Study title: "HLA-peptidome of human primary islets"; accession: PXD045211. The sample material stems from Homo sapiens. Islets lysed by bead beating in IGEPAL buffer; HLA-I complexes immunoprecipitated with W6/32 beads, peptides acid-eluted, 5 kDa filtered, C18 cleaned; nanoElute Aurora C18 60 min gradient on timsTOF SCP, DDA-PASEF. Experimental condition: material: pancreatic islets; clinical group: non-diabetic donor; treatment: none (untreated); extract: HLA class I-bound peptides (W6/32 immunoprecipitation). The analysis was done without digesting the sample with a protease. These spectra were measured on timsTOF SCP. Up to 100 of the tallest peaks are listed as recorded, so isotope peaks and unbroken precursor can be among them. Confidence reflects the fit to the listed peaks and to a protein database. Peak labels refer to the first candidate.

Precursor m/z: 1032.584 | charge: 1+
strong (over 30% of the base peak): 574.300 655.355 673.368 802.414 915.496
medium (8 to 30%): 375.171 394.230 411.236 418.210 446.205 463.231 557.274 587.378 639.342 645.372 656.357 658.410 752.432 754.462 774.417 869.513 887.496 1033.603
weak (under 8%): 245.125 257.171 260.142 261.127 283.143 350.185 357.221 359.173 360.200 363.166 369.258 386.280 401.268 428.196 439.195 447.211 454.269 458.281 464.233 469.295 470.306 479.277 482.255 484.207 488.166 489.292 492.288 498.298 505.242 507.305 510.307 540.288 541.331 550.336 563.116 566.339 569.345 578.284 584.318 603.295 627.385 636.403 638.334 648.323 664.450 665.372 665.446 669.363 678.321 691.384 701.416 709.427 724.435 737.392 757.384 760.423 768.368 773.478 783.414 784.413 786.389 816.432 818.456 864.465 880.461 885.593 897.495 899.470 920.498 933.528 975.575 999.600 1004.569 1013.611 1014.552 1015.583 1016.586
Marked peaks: 587.378 [y5] | 658.410 [y6 +A] | 869.513 [y8 +PN] | 261.127 [b2 +YP] | 375.171 [b3 +N] | 446.205 [b4 +A] | 574.300 [b5 +K] | 673.368 [b6 +V] | 802.414 [b7 +E] | 915.496 [b8 +L] | 428.196 [b4-H2O] | 557.274 [b5-NH3] | 655.355 [b6-H2O] | 897.495 [b8-H2O] | 418.210 [a4] | 645.372 [a6] | 774.417 [a7] | 887.496 [a8] | 283.143 [internal PNA] | 411.236 [internal PNAK] | 470.306 [internal KVEL] | 510.307 [internal PNAKV] | 639.342 [internal PNAKVE] | 447.211 [b4 13C] | 656.357 [b6-H2O 13C]
Peptide call: YPNAKVELV
How sure: secure
Lower-ranked matches: n/a
Modifications: none | Calculated mass: 1031.5651 Da | Intensity explained: 65% | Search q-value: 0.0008 | From protein: PDZ and LIM domain protein 4 (PDLIM4, P50479) | Species: Homo sapiens | Measured neutral mass: 1031.577 Da | Residues whose order the peaks leave open: none